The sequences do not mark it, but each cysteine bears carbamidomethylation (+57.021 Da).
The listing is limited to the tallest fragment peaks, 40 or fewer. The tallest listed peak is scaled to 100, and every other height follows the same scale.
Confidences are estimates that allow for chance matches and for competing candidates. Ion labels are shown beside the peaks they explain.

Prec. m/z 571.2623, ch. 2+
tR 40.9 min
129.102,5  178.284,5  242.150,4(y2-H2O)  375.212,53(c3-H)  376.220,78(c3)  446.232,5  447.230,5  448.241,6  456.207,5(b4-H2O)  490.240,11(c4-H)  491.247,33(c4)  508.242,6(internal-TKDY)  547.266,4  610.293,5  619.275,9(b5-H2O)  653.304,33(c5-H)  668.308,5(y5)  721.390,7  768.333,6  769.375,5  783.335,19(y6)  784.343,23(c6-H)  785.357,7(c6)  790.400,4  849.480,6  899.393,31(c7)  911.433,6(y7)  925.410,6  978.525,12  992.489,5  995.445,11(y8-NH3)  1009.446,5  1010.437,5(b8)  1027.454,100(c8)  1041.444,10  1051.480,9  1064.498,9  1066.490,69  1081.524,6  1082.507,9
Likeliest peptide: ETKDYMNQL
Confidence: 99%
Alternatives: none found
PTMs: none | Calculated mass: 1140.5121 Da | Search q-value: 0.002 | Source protein: F-box only protein 38 (FBXO38, Q6PIJ6) | Position in protein: 25-33 | Species: Homo sapiens | Precursor neutral mass: 1140.510 Da | Stretches of unproven order: E1-T2, Y5-M6

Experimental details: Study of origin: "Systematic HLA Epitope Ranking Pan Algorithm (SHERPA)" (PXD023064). Sample: Homo sapiens. There was no protease digestion in this experiment. Mass spectrometer: Orbitrap Fusion Lumos. Fragmentation method: EThcD.